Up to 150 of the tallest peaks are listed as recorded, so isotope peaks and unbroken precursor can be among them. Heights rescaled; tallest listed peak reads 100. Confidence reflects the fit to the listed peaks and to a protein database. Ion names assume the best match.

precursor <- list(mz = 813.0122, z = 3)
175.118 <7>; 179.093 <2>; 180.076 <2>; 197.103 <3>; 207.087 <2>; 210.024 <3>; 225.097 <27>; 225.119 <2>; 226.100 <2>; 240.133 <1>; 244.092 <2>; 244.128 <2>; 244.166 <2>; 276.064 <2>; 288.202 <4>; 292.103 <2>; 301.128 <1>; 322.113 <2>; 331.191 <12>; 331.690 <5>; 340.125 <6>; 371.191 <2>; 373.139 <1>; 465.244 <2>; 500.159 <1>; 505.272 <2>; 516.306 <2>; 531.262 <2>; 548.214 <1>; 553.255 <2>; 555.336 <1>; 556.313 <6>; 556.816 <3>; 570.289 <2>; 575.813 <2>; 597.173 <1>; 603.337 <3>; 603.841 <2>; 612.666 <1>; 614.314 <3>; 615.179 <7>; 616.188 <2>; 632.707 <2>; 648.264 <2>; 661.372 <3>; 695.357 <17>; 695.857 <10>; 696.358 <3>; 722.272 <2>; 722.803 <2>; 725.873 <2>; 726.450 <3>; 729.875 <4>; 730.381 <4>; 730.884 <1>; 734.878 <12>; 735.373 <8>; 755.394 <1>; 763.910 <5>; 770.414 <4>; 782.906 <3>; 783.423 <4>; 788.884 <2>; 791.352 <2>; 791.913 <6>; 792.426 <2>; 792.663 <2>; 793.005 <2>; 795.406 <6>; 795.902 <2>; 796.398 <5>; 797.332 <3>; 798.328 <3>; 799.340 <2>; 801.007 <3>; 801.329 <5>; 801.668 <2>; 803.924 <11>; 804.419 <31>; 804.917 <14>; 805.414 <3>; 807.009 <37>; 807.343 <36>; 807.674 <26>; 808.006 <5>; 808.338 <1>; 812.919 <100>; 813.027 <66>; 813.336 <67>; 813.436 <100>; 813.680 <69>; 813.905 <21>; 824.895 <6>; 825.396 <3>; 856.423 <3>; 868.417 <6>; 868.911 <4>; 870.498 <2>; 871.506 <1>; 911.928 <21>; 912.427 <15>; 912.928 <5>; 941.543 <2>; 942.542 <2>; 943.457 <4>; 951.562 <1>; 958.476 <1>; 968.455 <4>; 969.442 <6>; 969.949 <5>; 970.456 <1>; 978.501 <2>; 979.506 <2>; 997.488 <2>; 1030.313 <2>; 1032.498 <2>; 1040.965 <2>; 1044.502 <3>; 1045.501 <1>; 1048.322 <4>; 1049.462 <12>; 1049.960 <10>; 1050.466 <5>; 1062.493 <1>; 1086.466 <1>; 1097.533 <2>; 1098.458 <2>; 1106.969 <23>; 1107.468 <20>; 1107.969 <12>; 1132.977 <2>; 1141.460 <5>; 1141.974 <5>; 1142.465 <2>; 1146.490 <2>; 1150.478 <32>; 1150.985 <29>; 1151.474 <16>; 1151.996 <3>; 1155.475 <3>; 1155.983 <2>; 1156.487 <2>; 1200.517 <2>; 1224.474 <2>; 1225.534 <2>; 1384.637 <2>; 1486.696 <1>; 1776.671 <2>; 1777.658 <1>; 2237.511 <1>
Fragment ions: y(1) = 175.118; y(5) = 505.272; y(6) = 661.372; y(6)++ = 331.191; y(10)++ = 531.262; y(13)++ = 695.357; y(15)++ = 796.398; y(16)++ = 824.895; y(17)++ = 868.417; y(18)++ = 911.928; y(19)++ = 969.442; y(20)++ = 1049.462; y(21)++ = 1106.969; y(22)++ = 1150.478; b(2) = 225.097; b(3) = 340.125; b(4) = 500.159; b(5) = 615.179; b(10) = 1048.322; b(17) = 1776.671; y(8)-NH3 = 856.423; y(9)-NH3 = 943.457; y(10)-NH3 = 1044.502; y(21)-NH3++ = 1098.458; b(2)-H2O = 207.087; b(3)-H2O = 322.113; b(5)-H2O = 597.173; b(10)-H2O = 1030.313; a(2) = 197.103; parent-H2O+++ = 807.009; internal DC(cam) = 276.064; b(2) 13C = 226.100; y(6)++ 13C = 331.690; b(5) 13C = 616.188; y(13)++ 13C = 695.857; y(13)++ 13C2 = 696.358; parent-H2O+++ 13C = 807.343; parent-H2O+++ 13C2 = 807.674; parent-H2O+++ 13C3 = 808.006; y(16)++ 13C = 825.396; y(17)++ 13C = 868.911; y(18)++ 13C = 912.427; y(18)++ 13C2 = 912.928; y(19)++ 13C = 969.949; y(19)++ 13C2 = 970.456; y(10)-NH3 13C = 1045.501; y(20)++ 13C = 1049.960; y(20)++ 13C2 = 1050.466; y(21)++ 13C = 1107.468; y(21)++ 13C2 = 1107.969; y(22)++ 13C = 1150.985; y(22)++ 13C2 = 1151.474; b(17) 13C = 1777.658
Top candidate: HSDC(cam)DSSGSDNTLTSPDRATGTR
How sure: 99%
Lower-ranked matches: n/a
Chemical formula: C92H149N33O43S
Calculated monoisotopic mass: 2436.0208 Da
Precursor error: -2.5 ppm
Matched intensity: 40%
Bonds covered: 13 of 22
From protein: Serine/threonine-protein kinase VRK3 (Vrk3, Q8K3G5)
Protein positions: 77-99
Organism: Mus musculus
Precursor neutral mass: 2436.015 Da
Order taken from the database: S9-D10, N11-L13, T14-D17, A19-T22

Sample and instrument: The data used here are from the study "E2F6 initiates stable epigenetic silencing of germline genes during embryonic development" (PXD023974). Sampled organism(s): Mus musculus. Recorded for this sample: strain: E14TG2a embryonic stem cells; material: nuclear extract; genotype: 3xHA-E2F6 expressing; treatment: anti-HA immunoprecipitation. Measured on Q Exactive Plus.